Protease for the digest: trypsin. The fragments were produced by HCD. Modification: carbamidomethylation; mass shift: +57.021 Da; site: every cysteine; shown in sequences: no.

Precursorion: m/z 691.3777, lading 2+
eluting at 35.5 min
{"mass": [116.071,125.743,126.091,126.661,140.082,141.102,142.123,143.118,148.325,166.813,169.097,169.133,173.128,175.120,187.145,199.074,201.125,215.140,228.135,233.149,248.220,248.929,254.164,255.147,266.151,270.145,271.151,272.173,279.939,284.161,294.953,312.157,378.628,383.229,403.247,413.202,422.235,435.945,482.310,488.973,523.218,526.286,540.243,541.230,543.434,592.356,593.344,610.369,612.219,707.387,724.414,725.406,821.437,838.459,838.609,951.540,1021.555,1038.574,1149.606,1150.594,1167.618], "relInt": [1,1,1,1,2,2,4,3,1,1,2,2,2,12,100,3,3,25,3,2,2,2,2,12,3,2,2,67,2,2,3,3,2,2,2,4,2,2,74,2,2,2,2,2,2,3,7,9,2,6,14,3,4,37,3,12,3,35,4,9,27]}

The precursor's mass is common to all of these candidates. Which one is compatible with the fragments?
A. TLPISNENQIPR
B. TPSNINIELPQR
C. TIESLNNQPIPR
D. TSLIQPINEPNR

Option C.

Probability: 0.99
Labelled peaks: y1 (175.120), y2 (272.173), y4 (482.310), y5 (610.369), y6 (724.414), y7 (838.459), y8 (951.540), y9 (1038.574), y10 (1167.618), b2 (215.140), y2-H2O (254.164), y2-NH3 (255.147), y5-NH3 (593.344), y6-NH3 (707.387), y7-NH3 (821.437), y9-NH3 (1021.555), y10-H2O (1149.606), y10-NH3 (1150.594), b4-H2O (413.202), b5-H2O (526.286), a2 (187.145), int(SL-CO) (173.128), int(SL) (201.125), int(LN) (228.135)